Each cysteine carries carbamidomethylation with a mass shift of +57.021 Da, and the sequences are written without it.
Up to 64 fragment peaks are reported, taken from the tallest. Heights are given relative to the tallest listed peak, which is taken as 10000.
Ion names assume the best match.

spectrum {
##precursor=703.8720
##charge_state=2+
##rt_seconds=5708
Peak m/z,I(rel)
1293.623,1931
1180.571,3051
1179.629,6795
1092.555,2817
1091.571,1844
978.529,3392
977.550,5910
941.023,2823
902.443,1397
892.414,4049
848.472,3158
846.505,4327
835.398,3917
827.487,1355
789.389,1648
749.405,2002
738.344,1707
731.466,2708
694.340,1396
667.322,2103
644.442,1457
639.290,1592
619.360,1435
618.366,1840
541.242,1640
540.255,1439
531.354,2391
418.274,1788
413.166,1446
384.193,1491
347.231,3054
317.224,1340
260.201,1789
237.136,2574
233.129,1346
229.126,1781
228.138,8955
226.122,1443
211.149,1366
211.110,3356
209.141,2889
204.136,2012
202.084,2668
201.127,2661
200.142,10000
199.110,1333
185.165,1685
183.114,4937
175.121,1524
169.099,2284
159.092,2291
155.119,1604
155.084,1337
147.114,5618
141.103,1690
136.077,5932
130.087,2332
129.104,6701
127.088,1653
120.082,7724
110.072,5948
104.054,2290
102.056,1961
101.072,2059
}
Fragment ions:
147.114  y1
260.201  y2
347.231  y3
418.274  y4
531.354  y5
644.442  y6
731.466  y7
846.505  y8
977.550  y9
1092.555  y10
1179.629  y11
1293.623  y12
228.138  b2
129.104  y1-H2O
130.087  y1-NH3
211.110  b2-NH3
413.166  b4-NH3
200.142  a2
104.054  M immonium
Hits: {"LNSDMDSILASLK": "99%"}
Precursor error: +12.2 ppm; Backbone bonds with an ion: 12 of 12; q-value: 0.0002; Protein's organism: Homo sapiens; Neutral mass: 1405.729 Da; Peptide ends: one end was not made by the enzyme; Order not shown by the fragments: none

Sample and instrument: Organism: Homo sapiens. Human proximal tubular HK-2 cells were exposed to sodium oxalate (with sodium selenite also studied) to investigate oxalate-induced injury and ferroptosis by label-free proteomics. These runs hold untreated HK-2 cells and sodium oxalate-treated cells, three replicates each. Sample conditions: strain: HK-2; material: cells. Peptides were produced with trypsin as the protease. The measurements used Q Exactive as the mass spectrometer and HCD for fragmentation.